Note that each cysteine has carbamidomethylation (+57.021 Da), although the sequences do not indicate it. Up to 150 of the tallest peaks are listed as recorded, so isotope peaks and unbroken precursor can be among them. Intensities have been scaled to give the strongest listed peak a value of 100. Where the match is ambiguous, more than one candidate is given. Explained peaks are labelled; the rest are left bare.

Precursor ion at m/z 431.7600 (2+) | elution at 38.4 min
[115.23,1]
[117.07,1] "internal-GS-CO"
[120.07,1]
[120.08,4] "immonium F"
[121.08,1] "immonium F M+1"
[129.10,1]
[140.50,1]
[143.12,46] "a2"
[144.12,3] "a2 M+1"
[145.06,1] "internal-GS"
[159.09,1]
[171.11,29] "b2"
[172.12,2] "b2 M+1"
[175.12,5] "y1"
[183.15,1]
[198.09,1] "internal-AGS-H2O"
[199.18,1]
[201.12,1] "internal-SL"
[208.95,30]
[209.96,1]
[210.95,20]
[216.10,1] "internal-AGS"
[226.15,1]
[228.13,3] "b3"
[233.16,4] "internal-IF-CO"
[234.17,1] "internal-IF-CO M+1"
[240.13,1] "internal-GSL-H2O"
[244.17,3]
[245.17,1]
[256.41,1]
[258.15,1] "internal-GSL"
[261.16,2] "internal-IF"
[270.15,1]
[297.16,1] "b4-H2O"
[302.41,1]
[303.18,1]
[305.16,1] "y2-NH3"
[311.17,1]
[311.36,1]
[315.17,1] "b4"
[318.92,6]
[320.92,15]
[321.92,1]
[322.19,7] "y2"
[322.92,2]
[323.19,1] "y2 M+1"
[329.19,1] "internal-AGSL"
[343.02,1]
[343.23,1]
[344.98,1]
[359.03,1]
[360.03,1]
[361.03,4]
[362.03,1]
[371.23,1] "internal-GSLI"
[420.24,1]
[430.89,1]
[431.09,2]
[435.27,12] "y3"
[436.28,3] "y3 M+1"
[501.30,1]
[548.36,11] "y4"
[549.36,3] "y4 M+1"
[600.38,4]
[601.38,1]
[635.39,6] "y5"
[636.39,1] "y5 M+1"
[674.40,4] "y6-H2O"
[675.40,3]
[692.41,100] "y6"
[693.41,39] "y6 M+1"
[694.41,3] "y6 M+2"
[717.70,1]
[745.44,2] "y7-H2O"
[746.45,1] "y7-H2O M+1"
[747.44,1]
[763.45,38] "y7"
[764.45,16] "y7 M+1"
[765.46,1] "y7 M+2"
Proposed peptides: {"VAGSLIFR": "99%"}
Modified residues: none | Molecular formula: C40H67N11O10 | Monoisotopic mass: 861.5072 Da | Precursor mass error: -2.1 ppm | Cleavages seen: 7 of 7 | From protein: Resistin (RETN, Q9HD89) | Taxon: Homo sapiens | Precursor neutral mass: 861.505 Da | Residues the ladder does not order: none

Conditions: The sample was prepared from Homo sapiens. Fragmentation: HCD.